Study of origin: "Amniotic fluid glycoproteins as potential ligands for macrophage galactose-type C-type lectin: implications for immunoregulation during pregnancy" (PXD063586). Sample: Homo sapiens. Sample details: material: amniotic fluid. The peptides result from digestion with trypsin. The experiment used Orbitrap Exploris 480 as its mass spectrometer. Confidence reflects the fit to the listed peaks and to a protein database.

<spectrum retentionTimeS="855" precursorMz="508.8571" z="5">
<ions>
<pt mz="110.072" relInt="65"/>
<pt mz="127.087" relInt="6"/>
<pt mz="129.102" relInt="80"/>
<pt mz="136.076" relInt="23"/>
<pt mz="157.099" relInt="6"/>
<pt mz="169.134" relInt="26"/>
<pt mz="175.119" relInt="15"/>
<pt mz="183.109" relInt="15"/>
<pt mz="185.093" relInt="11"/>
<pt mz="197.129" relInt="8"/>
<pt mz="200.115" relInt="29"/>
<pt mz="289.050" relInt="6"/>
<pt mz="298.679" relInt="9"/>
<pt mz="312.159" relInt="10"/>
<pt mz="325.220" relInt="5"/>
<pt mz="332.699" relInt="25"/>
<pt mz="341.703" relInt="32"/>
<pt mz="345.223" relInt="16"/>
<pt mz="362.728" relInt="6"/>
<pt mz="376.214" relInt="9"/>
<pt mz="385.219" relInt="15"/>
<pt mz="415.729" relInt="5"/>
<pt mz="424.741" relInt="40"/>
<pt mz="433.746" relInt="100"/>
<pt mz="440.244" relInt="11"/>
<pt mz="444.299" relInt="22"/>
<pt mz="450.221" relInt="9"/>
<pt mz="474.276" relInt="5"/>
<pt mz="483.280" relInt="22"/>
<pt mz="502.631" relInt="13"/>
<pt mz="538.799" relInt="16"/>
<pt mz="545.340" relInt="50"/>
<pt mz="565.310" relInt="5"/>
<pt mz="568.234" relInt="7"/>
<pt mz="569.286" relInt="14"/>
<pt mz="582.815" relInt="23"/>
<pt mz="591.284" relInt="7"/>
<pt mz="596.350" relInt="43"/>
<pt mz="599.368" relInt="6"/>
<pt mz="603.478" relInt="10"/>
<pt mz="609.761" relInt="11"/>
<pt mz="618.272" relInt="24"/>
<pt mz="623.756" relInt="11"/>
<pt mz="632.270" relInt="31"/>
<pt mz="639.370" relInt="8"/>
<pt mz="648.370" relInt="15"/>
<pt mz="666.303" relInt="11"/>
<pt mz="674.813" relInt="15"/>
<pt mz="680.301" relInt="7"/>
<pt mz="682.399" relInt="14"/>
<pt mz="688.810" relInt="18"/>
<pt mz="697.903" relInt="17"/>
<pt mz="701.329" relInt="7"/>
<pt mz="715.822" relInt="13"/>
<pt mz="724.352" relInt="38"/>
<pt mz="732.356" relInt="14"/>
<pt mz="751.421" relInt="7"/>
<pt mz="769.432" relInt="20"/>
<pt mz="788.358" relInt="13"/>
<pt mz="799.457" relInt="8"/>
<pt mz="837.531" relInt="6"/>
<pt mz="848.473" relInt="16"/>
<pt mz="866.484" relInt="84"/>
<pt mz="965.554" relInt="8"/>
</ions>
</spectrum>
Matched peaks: y8^2 at 433.746; y8 at 866.484; immonium H at 110.072; y5 at 545.340; y8-H2O^2 at 424.741; y6^2 at 341.703; b10^2 at 632.270; int(PV-CO) at 169.134; y6-H2O^2 at 332.699; immonium Y at 136.076; y9^2 at 483.280; y7 at 769.432; b11^2 at 688.810; y8-H2O at 848.473; y3 at 345.223; y10-NH3^2 at 538.799; y7^2 at 385.219; y1 at 175.119; b6 at 732.356; y6 at 682.399; b12-NH3^2 at 715.822; b13^2 at 788.358; int(PS) at 185.093; b10-NH3^2 at 623.756; y7-H2O^2 at 376.214; y12^2 at 639.370; int(PV) at 197.129; y9 at 965.554; b15^3 at 591.284; b11-NH3^2 at 680.301; y7-H2O at 751.421; int(PS-CO) at 157.099; y9-H2O^2 at 474.276; b3 at 325.220
Top hit: KPVDEYKDC[+47.9847]HLAQVPSHTVVAR [85%]
Modifications: trioxidation on C9 | Molecular formula: C109H174N32O36S | Share of listed intensity explained: 61% | Taxon: Homo sapiens | Neutral mass: 2539.249 Da